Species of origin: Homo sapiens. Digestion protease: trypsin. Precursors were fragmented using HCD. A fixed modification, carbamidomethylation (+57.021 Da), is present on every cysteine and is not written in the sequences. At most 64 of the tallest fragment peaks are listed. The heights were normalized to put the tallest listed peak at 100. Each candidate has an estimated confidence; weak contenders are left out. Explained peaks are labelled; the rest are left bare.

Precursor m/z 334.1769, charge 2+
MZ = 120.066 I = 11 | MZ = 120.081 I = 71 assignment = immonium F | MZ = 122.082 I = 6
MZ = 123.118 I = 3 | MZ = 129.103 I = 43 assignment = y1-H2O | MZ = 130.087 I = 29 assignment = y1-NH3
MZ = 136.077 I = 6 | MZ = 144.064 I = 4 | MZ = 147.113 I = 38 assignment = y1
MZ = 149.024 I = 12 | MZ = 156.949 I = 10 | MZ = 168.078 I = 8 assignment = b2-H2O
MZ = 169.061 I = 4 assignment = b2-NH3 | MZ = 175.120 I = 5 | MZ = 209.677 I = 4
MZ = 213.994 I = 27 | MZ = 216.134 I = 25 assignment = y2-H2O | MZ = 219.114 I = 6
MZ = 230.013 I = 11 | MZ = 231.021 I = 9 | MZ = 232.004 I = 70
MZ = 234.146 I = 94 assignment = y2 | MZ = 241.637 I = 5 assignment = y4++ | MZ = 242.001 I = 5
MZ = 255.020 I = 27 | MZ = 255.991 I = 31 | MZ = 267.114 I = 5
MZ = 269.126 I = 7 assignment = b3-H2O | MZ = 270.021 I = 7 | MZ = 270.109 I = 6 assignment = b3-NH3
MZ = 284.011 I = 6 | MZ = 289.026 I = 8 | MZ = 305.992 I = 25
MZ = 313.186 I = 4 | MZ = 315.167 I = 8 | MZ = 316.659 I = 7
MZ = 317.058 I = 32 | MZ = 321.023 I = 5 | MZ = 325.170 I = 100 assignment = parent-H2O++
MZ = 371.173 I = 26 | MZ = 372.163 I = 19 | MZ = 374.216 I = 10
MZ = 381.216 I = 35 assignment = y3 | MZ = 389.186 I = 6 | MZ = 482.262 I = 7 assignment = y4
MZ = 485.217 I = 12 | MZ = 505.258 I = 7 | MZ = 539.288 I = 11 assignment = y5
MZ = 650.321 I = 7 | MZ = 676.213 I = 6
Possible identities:
1) QGTFSK [almost certain, 99%]
Modified residues: none
Calculated mass: 666.3337 Da
Backbone bonds with an ion: 5 of 5
Observed mass: 666.339 Da
Order not shown by the fragments: none